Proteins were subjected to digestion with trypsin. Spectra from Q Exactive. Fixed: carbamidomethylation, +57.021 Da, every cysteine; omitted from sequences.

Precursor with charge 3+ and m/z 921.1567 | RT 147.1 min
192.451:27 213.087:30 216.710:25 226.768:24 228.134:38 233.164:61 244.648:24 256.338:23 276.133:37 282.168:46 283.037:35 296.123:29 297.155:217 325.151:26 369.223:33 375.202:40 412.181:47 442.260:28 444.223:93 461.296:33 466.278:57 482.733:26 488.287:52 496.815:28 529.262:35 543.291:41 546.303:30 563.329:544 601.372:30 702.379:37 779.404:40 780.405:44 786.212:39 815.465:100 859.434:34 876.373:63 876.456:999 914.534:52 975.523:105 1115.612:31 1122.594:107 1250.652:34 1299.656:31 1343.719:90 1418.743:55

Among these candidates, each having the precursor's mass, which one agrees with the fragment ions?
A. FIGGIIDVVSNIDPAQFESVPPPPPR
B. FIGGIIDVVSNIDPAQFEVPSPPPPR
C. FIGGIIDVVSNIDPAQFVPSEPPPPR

It is C, FIGGIIDVVSNIDPAQFVPSEPPPPR.

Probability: 99%
Peaks accounted for:
213.09	DP internal
228.13	NI internal
233.16	a2
276.13	QF internal
282.17	y5^2+
297.16	PAQ internal
369.22	y3
375.20	b4
412.18	DPAQ internal
444.22	PAQF internal
466.28	y4
488.29	b5
543.29	PAQFV internal
546.30	y5-NH3
563.33	y5
601.37	b6
779.40	y7
815.47	b8
859.43	y8-NH3
876.46	y8
914.53	b9
975.52	y9
1115.61	b11
1122.59	y10
1250.65	y11
1343.72	b13
1418.74	y13